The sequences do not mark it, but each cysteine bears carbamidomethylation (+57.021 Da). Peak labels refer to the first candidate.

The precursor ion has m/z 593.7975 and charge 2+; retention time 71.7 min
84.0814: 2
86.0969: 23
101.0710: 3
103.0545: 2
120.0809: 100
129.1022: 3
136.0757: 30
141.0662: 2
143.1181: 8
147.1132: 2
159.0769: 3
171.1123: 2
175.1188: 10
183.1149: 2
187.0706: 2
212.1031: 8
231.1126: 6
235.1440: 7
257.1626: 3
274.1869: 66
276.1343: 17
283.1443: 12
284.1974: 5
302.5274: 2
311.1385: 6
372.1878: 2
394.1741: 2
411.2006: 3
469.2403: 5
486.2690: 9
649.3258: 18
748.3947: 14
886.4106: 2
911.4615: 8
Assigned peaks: immonium F = 120.0809; y2 = 274.1869; immonium Y = 136.0757; y5 = 649.3258; b3 = 276.1343; y6 = 748.3947; int. FY-CO = 283.1443; y1 = 175.1188; y4 = 486.2690; y7 = 911.4615; int. FY = 311.1385; y4-NH3 = 469.2403; a2 = 101.0710; y2-NH3 = 257.1626; y3-NH3 = 372.1878
Leading candidate: GAFYVYPDVR
Probability correct: 0.99
PTMs: none
Chemical formula: C57H79N13O15
Explained intensity: 78%
Bonds covered: 6 of 9
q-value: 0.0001

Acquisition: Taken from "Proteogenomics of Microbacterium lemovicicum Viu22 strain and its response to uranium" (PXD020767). This sample is of Microbacterium sp. LEw-1055 origin. The digest was prepared with trypsin. Source instrument: Q Exactive HF.